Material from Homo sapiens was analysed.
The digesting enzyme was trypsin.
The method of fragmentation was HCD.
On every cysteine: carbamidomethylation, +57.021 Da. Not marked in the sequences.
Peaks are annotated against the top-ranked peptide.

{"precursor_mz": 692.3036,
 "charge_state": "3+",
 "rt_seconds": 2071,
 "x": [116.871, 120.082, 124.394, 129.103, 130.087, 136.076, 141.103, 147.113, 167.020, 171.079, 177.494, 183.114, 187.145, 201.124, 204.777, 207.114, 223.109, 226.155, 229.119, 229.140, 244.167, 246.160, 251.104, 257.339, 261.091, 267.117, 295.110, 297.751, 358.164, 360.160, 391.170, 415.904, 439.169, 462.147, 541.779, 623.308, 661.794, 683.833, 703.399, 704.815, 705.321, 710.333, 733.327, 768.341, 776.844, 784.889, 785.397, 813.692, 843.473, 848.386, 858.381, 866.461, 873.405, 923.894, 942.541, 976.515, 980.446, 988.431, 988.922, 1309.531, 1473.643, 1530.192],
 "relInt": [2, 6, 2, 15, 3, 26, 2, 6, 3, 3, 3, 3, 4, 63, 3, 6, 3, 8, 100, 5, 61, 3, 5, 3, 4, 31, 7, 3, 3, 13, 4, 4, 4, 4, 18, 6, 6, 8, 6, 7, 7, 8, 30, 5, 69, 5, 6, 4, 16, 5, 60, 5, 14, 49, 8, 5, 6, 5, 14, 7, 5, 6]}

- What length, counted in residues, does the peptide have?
  Number of residues: 18.

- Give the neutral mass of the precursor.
  2073.889 Da, the result of (m/z minus 1.00728) times 3.

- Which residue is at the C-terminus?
  Residue: lysine (K).

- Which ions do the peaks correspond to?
  120.082: imm F, 129.103: y1-H2O+, 130.087: y1-NH3+, 136.076: imm Y, 147.113: y1+, 201.124: a2+, 223.109: internal YS-CO, 226.155: y2-H2O+, 229.119: b2+, 244.167: y2+, 251.104: internal YS, 261.091: internal EM, 267.117: internal MY-CO, 295.110: internal MY, 360.160: b3+, 439.169: internal MYSG, 704.815: y12++, 705.321: y12++ M+1, 733.327: y13++, 768.341: y14-NH3++, 776.844: y14++, 843.473: y7-H2O+, 858.381: y15++, 923.894: y16++, 976.515: y8+, 988.431: y17++

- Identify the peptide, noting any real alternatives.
  VEMYSGSDDDDDFNKLPK
Match confidence: 99%

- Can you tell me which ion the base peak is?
  The signal at m/z 229.119 is annotated b2+: the first 2 residues (VE), charge 1+.